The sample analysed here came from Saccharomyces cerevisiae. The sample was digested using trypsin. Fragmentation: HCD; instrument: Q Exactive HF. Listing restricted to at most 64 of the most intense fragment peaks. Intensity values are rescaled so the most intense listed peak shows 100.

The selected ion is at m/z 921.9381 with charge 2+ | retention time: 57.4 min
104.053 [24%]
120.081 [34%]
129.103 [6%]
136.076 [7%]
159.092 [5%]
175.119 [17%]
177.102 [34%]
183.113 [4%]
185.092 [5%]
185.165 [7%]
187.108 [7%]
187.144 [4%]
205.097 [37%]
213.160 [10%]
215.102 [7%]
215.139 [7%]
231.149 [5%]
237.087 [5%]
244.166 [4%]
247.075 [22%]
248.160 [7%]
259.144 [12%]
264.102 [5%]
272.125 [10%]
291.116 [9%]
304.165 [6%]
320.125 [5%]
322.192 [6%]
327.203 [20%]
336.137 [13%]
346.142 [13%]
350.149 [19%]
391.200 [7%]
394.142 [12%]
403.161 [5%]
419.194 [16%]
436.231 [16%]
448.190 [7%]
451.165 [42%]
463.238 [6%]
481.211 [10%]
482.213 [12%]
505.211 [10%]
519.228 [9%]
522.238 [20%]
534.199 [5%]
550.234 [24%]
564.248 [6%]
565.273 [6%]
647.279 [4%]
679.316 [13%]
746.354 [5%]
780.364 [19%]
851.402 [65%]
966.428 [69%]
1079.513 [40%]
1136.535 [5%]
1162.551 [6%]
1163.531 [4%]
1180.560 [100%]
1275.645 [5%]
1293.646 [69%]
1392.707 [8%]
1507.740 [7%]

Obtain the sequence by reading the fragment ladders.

The uncharged mass of the precursor at m/z 921.9381 (2+) is 1841.862 Da.

y ladder, starting at 19.018 for water plus a proton, read from the C-terminus:
y1 175.119: +156.101 = R
y3 436.231: +261.112 = perhaps F + N (order unknown)
y4 565.273: +129.042 = E
y5 679.316: +114.043 = N
y6 780.364: +101.048 = T
y7 851.402: +71.038 = A
y8 966.428: +115.026 = D
y9 1079.513: +113.085 = L/I
y10 1180.560: +101.047 = T
y11 1293.646: +113.086 = L/I
y12 1392.707: +99.061 = V
y13 1507.740: +115.033 = D
From the last y ion to the intact peptide (MH+): 335.13 = a gap (residues unknown)

b ions read from the N-terminal end; the starting point is a proton (1.007):
b2 205.097: +204.090 = perhaps F + G (order unknown)
b3 336.137: +131.040 = M
b4 451.165: +115.028 = D
b5 550.234: +99.069 = V

Putting the steps together: [gap 204.090]MDVLTLDATNE[gap 261.112]R. This is not a full sequence. L stands for leucine or isoleucine, which have the same mass.

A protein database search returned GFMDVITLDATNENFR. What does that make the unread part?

The gap of 204.090 is GF, calculated 204.090.
The gap of 261.112 is NF, calculated 261.111.
The whole peptide comes to 1841.862 Da, against 1841.862 measured.

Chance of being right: 0.99
Identified fragments: {"104.05": "imm(M)", "120.08": "imm(F)", "175.12": "y1", "177.10": "a2", "185.17": "internal VI-CO", "187.11": "internal DV-CO", "187.14": "internal IT-CO", "205.10": "b2", "213.16": "internal VI", "215.10": "internal DV", "215.14": "internal IT", "247.08": "internal MD", "336.14": "b3", "346.14": "internal MDV", "394.14": "internal FMD", "436.23": "y3", "451.17": "b4", "522.24": "a5", "550.23": "b5", "565.27": "y4", "679.32": "y5", "746.35": "b7-H2O", "780.36": "y6", "851.40": "y7", "966.43": "y8", "1079.51": "y9", "1162.55": "y10-H2O", "1163.53": "y10-NH3", "1180.56": "y10", "1275.65": "y11-H2O", "1293.65": "y11", "1392.71": "y12", "1507.74": "y13"}